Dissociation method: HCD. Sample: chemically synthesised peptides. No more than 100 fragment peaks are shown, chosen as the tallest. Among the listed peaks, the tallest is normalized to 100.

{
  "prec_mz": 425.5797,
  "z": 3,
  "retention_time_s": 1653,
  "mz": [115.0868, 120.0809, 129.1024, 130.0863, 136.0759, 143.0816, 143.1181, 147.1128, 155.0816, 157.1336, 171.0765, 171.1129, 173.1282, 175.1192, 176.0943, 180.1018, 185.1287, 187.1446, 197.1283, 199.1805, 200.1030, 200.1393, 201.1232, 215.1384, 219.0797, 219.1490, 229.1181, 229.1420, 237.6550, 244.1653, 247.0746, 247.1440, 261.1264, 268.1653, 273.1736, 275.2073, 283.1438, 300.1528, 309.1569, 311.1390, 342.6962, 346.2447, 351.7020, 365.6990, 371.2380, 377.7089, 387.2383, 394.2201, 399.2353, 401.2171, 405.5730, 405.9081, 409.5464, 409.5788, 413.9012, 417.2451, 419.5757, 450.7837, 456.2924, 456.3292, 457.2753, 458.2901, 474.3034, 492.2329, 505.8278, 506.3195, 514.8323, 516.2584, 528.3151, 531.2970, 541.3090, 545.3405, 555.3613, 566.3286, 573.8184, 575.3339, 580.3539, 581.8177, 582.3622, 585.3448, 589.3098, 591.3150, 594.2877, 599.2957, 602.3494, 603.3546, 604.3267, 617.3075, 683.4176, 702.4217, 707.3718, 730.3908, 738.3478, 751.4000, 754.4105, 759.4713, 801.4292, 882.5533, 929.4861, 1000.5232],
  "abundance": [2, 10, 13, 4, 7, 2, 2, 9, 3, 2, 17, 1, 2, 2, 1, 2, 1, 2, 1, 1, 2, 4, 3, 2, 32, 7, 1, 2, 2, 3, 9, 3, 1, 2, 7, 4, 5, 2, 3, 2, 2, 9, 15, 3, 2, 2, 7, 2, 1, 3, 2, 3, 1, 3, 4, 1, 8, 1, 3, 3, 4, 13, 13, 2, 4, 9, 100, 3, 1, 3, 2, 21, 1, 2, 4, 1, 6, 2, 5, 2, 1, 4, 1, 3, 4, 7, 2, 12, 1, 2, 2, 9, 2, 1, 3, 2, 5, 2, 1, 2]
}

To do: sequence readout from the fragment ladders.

The precursor, m/z 425.5797 with charge state 3+, has neutral mass 1273.717 Da.

y series, read from the C-terminus, starting from water plus a proton (19.018):
y1 147.1128: +128.0950 = K
y2 275.2073: +128.0945 = K
y3 346.2447: +71.0374 = A
y4 474.3034: +128.0587 = Q
y5 545.3405: +71.0371 = A
y7 759.4713: +214.1308 = a gap (could be L/I + T, in either order)
Difference between MH+ and the last y ion: 515.25 = a stretch of undetermined residues

Stepping through the b ions from the N-terminus, beginning from a proton (1.007):
b2 247.0746: +246.0673 = a gap (could be D + M, in either order)
b4 516.2584: +269.1838 = a gap (could be L/I + R, in either order)
b5 617.3075: +101.0491 = T
b6 730.3908: +113.0833 = L/I
b7 801.4292: +71.0384 = A
b8 929.4861: +128.0569 = Q
b9 1000.5232: +71.0371 = A
Remaining mass between the last b ion and MH+ - H2O: 256.19 = possibly K + K

Combined: (246.0673 Da)(269.1838 Da)TLAQAKK. These steps give only the mass of each gap. L stands for leucine or isoleucine, which have the same mass.

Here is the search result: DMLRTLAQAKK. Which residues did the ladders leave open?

DM accounts for the 246.0673 gap (calc. 246.067).
LR accounts for the 269.1838 gap (calc. 269.185).
Total: 1273.718 Da calculated, 1273.717 Da from the precursor.

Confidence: confident
Assignments: 147.1128 = y1; 275.2073 = y2; 346.2447 = y3; 474.3034 = y4; 237.6550 = y4^2; 545.3405 = y5; 273.1736 = y5^2; 759.4713 = y7; 458.2901 = y8^2; 514.8323 = y9^2; 580.3539 = y10^2; 387.2383 = y10^3; 247.0746 = b2; 516.2584 = b4; 617.3075 = b5; 309.1569 = b5^2; 730.3908 = b6; 365.6990 = b6^2; 801.4292 = b7; 401.2171 = b7^2; 929.4861 = b8; 1000.5232 = b9; 129.1024 = y1-H2O; 130.0863 = y1-NH3; 456.2924 = y4-H2O; 457.2753 = y4-NH3; 229.1420 = y4-NH3^2; 528.3151 = y5-NH3; 371.2380 = y7-H2O^2; 505.8278 = y9-H2O^2; 506.3195 = y9-NH3^2; 599.2957 = b5-H2O; 300.1528 = b5-H2O^2; 219.0797 = a2; 589.3098 = a5; 419.5757 = prec-H2O^3; 157.1336 = internal-LA-CO; 185.1287 = internal-LA; 187.1446 = internal-TL-CO; 197.1283 = internal-TL-H2O; 200.1030 = internal-AQ; 200.1393 = internal-AK; 215.1384 = internal-TL; 399.2353 = internal-AQAK